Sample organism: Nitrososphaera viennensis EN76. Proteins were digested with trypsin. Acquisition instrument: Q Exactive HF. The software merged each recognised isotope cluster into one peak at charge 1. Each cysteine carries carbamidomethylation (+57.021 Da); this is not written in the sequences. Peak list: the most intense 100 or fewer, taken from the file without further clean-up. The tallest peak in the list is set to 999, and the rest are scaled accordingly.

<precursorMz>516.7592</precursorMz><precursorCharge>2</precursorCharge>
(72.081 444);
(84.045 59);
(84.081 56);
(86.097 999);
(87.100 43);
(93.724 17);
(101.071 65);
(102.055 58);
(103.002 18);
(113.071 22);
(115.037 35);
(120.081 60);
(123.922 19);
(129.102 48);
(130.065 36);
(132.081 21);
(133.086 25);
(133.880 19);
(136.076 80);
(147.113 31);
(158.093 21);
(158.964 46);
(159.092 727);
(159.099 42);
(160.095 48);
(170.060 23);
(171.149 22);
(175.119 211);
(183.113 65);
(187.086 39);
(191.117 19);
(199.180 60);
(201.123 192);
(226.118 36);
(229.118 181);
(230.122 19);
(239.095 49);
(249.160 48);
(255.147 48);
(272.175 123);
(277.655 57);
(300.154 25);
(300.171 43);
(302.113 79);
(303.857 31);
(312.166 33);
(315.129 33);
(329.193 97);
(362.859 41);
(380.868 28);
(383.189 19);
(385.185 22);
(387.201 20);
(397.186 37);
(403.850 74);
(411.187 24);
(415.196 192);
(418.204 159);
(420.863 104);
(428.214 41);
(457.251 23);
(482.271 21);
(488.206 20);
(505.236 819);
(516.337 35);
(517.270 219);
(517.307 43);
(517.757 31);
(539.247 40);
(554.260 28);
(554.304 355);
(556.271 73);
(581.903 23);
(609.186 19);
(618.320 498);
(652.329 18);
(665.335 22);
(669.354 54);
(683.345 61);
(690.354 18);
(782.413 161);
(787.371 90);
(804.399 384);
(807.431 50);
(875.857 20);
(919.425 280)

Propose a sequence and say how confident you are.
IDWLSGADR
Assignment confidence: confident, 99%

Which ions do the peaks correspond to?
86.097: immonium L/I
87.100: immonium L/I isotope
158.093: y_1-NH3
159.092: immonium W
160.095: immonium W isotope
175.119: y_1
201.123: a_2
229.118: b_2
230.122: b_2 isotope
272.175: int. WL-CO
300.171: int. WL
302.113: int. DW
387.201: a_3
397.186: b_3-H2O
415.196: b_3
418.204: y_4
488.206: y_5-NH3
505.236: y_5
618.320: y_6
787.371: y_7-NH3
804.399: y_7
919.425: y_8

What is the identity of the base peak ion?
m/z 86.097 is labelled immonium L/I, which refers to the immonium ion of leucine or isoleucine.

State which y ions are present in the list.
y1, y4, y5, y6, y7 and y8.

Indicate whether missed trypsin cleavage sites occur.
No, none.

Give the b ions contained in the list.
b2 and b3.